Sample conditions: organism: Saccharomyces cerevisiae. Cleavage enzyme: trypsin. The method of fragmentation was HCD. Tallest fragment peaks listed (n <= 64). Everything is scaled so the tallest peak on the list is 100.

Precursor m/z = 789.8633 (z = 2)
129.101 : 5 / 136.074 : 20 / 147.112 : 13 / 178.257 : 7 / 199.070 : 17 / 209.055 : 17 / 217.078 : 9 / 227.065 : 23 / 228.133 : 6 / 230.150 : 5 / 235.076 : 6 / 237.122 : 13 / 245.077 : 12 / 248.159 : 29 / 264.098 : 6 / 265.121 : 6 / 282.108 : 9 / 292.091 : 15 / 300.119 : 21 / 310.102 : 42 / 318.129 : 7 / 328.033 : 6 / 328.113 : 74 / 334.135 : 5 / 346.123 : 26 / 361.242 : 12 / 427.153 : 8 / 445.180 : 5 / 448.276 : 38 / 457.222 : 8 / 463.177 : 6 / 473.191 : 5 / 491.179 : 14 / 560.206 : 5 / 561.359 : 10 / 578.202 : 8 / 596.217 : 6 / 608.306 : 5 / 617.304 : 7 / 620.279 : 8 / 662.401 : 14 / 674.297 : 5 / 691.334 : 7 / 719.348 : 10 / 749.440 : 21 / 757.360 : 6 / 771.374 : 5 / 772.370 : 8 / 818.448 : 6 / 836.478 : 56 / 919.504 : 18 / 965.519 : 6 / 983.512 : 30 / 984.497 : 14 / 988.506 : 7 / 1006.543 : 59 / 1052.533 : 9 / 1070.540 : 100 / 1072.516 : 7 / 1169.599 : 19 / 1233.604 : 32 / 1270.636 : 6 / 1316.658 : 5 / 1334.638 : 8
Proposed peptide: [+42.0106]-DSTYSM[+15.9949]SSTLSLTK, 90%
Modifications: acetylation on the N-terminus and oxidation on M6 | Molecular formula: C65H107N15O28S | Calculated mass: 1577.7131 Da | Matched intensity: 71% | Bond coverage: 12 of 13 | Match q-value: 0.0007 | Neutral mass: 1577.712 Da
Ion assignments: 129.101 y1-H2O, 136.074 Imm-Y, 147.112 y1, 217.078 a2, 227.065 b2-H2O, 230.150 y2-H2O, 235.076 int(SM[+15.9949]), 245.077 b2, 248.159 y2, 318.129 a3, 328.113 b3-H2O, 346.123 b3, 361.242 y3, 448.276 y4, 491.179 b4-H2O, 561.359 y5, 578.202 b5-H2O, 596.217 b5, 608.306 y11-H2O++, 617.304 y11++, 662.401 y6, 749.440 y7, 818.448 y8-H2O, 836.478 y8, 919.504 y9-CH4SO, 983.512 y9, 1006.543 y10-CH4SO, 1052.533 y10-H2O, 1070.540 y10, 1169.599 y11-CH4SO, 1233.604 y11, 1316.658 y12-H2O, 1334.638 y12